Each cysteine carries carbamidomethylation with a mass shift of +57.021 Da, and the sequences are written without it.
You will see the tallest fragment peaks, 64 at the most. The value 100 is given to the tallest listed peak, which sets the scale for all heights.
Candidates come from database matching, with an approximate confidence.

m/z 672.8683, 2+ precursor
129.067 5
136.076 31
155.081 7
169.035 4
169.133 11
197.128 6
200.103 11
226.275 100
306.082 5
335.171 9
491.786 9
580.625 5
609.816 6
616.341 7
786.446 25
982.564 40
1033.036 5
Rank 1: AGAYPVLGGAAGAAAK
Assignment confidence: very likely, 90%
Mods: none | Explained intensity: 51% | Bond coverage: 5 of 15 | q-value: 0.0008 | Taxon: Chlamydomonas reinhardtii | Neutral mass: 1343.722 Da | Order taken from the database: A1-G2, P5-V6, L7-G8, G9-K16
Peak identities:
129.067 5 b2
136.076 31 Y immonium
155.081 7 n/a
169.035 4 n/a
169.133 11 internal PV-CO
197.128 6 internal PV
200.103 11 b3
226.275 100 n/a
306.082 5 n/a
335.171 9 n/a
491.786 9 y12++
580.625 5 n/a
609.816 6 n/a
616.341 7 y8
786.446 25 y10
982.564 40 y12
1033.036 5 n/a

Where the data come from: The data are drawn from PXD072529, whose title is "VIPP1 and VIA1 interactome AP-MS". The study covers Synechocystis sp. PCC 6803 and Chlamydomonas reinhardtii. Proteolysis was carried out with trypsin. Ion dissociation was performed by HCD.